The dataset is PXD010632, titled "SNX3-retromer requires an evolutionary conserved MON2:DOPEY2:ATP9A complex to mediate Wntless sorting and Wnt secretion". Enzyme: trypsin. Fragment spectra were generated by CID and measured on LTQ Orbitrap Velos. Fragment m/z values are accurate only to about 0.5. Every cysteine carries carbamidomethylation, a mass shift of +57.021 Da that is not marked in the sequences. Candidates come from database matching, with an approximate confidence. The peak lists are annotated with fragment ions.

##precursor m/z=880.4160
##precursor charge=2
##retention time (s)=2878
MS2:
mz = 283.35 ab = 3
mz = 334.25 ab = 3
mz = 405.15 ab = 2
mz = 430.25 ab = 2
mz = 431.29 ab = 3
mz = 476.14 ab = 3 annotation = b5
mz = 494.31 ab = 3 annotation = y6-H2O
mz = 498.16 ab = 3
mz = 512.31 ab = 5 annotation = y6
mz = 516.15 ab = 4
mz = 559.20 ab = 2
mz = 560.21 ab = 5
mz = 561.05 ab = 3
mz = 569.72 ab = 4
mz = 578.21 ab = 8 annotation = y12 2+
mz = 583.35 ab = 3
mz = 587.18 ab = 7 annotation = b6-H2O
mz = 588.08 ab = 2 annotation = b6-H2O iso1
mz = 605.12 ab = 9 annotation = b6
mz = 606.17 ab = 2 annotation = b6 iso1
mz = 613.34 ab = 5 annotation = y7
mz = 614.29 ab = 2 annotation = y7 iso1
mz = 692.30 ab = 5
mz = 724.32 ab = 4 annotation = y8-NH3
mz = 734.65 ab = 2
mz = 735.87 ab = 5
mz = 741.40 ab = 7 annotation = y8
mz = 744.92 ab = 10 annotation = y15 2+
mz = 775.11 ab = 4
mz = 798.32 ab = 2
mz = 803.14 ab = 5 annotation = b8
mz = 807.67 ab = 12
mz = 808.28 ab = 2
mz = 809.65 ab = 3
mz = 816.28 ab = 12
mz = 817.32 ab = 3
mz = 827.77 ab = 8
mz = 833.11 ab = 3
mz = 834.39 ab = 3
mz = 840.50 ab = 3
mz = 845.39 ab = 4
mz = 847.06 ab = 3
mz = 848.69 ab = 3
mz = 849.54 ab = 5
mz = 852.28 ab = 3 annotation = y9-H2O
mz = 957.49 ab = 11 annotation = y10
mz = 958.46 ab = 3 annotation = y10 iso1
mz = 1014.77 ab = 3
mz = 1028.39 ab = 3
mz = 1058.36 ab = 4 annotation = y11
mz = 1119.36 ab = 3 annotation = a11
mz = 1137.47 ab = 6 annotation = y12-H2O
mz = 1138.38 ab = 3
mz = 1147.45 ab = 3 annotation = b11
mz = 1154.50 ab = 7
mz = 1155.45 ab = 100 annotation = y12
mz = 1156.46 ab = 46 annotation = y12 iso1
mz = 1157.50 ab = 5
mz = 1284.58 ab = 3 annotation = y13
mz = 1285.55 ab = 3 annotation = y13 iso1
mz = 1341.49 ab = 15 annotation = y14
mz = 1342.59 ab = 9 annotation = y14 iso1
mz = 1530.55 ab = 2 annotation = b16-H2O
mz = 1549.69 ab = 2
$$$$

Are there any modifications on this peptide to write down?
The answer is yes: a heavy SILAC label on K18.

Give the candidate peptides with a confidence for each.
AAEFGEPTSEQTGTAAGK[+8.0142], probability 99%

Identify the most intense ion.
m/z 1155.45 is y12: the last 12 residues (PTSEQTGTAAGK), charge 1+.

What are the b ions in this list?
b5, b6, b8 and b11.